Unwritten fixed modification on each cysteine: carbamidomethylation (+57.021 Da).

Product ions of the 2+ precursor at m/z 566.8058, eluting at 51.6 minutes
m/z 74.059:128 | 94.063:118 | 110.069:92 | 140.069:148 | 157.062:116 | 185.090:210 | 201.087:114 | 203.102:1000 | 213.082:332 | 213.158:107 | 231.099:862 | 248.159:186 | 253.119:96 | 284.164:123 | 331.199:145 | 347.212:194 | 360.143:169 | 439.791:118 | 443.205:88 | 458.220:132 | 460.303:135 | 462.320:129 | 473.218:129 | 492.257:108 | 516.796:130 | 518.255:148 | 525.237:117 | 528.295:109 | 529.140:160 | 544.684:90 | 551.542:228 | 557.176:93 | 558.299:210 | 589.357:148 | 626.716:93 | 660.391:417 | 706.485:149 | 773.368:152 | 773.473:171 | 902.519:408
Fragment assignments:
y2	248.159
y5	589.357
y6	660.391
y7	773.473
y8	902.519
b2	231.099
b3	360.143
b4	473.218
a1	74.059
a2	203.102
precursor-NH3(2+)	558.299
int AE	201.087
int IV	213.158
Leading candidate: TEELAEIVTK
Probability correct: 0.99
Precursor error: -4.7 ppm | Intensity explained: 52% | Bonds covered: 5 of 9 | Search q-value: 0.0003 | Taxon: Haloferax mediterranei | Measured neutral mass: 1131.597 Da | Order taken from the database: T1-E2, E6-V8, T9-K10

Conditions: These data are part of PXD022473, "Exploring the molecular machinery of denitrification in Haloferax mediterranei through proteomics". The specimen is from Haloferax mediterranei ATCC 33500. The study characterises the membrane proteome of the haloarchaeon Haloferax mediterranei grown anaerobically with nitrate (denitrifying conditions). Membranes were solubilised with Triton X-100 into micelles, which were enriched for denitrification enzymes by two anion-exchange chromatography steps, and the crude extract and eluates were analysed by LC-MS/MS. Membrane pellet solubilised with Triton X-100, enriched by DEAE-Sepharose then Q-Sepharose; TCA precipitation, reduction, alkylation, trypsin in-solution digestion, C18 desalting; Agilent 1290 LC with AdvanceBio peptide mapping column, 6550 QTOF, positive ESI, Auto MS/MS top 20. Sample details: strain: R-4 (ATCC 33500); material: membrane fraction (detergent micelles); genotype: wild type; treatment: anaerobic with 50 mM nitrate (denitrifying); time: 6 days anaerobic incubation; medium: 20% salt water with 0.5% yeast extract; extract: Triton X-100 solubilised membrane proteins; method: reversed-phase peptide LC, positive ESI QTOF, Auto MS/MS. Digestion enzyme: trypsin. Fragmentation mode: CID.